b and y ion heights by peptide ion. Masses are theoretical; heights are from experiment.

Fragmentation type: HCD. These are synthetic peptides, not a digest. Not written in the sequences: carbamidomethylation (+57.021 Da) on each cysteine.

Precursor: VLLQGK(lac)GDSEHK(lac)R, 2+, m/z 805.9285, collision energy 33
175.12  36 <y1>
213.16  75 <b2>
326.24  9 <b3>
375.24  16 <y2>
512.29  19 <y3>
579.28  17 <y9++>
643.31  13 <y10++>
699.85  35 <y11++>
728.37  53 <y5>
756.39  15 <y12++>
843.40  17 <y6>
900.42  74 <y7>
1100.53  21 <y8>
1157.55  100 <y9>
1285.61  22 <y10>
1398.70  20 <y11>

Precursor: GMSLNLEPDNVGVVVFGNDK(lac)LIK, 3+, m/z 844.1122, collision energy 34
147.11  16 <y1>
187.14  1 <y3++>
189.07  5 <b2>
260.20  8 <y2>
276.10  10 <b3>
373.28  10 <y3>
389.19  3 <b4>
503.23  3 <b5>
503.78  5 <y8++>
573.40  19 <y4>
616.31  8 <b6>
688.42  7 <y5>
745.35  11 <b7>
802.47  13 <y6>
859.49  89 <y7>
1006.56  100 <y8>
1071.48  8 <b10>
1071.58  1 <y19++>
1079.53  1 <b20++>
1105.63  53 <y9>
1170.55  5 <b11>
1204.69  30 <y10>
1227.57  22 <b12>
1303.76  4 <y11>
1326.64  11 <b13>
1360.78  18 <y12>
1425.70  3 <b14>
1524.77  1 <b15>

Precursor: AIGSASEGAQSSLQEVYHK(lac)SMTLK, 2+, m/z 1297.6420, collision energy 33
147.11  16 <y1>
185.13  26 <b2>
242.15  21 <b3>
260.20  15 <y2>
329.18  20 <b4>
361.24  28 <y3>
400.22  9 <b5>
487.25  14 <b6>
492.29  24 <y4>
579.32  66 <y5>
616.29  8 <b7>
673.32  12 <b8>
744.35  13 <b9>
779.43  71 <y6>
818.42  3 <y13++>
872.41  10 <b10>
916.49  100 <y7>
959.44  9 <b11>
961.49  8 <y16++>
990.00  8 <y17++>
1054.52  5 <y18++>
1079.56  88 <y8>
1098.04  7 <y19++>
1133.55  8 <y20++>
1159.56  4 <b13>
1178.62  43 <y9>
1205.58  19 <y22++>
1307.67  40 <y10>
1416.66  7 <b15>
1435.72  34 <y11>
1548.81  23 <y12>
1635.84  35 <y13>
1722.87  52 <y14>
1815.85  9 <b18>
1850.93  16 <y15>
1921.97  8 <y16>
1978.99  17 <y17>

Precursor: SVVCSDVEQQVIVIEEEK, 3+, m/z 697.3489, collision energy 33
147.11  17 <y1>
187.11  49 <b2>
276.16  19 <y2>
286.18  18 <b3>
405.20  14 <y3>
430.24  10 <y7++>
446.21  7 <b4>
534.24  32 <y4>
647.32  53 <y5>
648.27  18 <b6>
746.39  79 <y6>
747.33  18 <b7>
859.48  100 <y7>
876.38  12 <b8>
958.55  46 <y8>
1004.44  7 <b9>
1086.60  13 <y9>
1132.49  10 <b10>
1214.66  6 <y10>
1343.71  6 <y11>

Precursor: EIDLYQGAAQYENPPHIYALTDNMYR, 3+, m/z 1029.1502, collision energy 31
175.12  24 <y1>
235.12  3 <y3++>
243.13  29 <b2>
338.18  6 <y2>
358.16  100 <b3>
469.22  2 <y3>
471.24  56 <b4>
583.27  33 <y4>
634.31  18 <b5>
698.29  8 <y5>
698.84  18 <y11++>
747.36  10 <y12++>
762.37  11 <b6>
795.89  70 <y13++>
799.34  17 <y6>
819.39  8 <b7>
852.91  8 <y14++>
890.43  9 <b8>
912.42  12 <y7>
913.92  3 <b16++>
917.43  11 <y15++>
961.46  4 <b9>
970.46  1 <b17++>
983.46  16 <y8>
998.96  18 <y16++>
1051.99  2 <b18++>
1062.99  18 <y17++>
1087.51  3 <b19++>
1089.52  2 <b10>
1098.51  16 <y18++>
1134.03  7 <y19++>
1146.52  25 <y9>
1162.54  61 <y20++>
1226.57  22 <y21++>
1252.58  3 <b11>
1259.61  15 <y10>
1308.10  10 <y22++>
1309.11  54 <b23++>
1374.63  3 <b24++>
1396.67  5 <y11>
1422.16  1 <y24++>
1478.70  1 <y25++>
1493.72  14 <y12>
1590.77  30 <y13>
1704.82  1 <y14>
1833.86  5 <y15>

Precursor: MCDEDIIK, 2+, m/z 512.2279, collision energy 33
147.11  67 <y1>
260.20  27 <y2>
292.08  19 <b2>
373.28  12 <y3>
488.31  16 <y4>
617.35  27 <y5>
732.38  56 <y6>
892.41  100 <y7>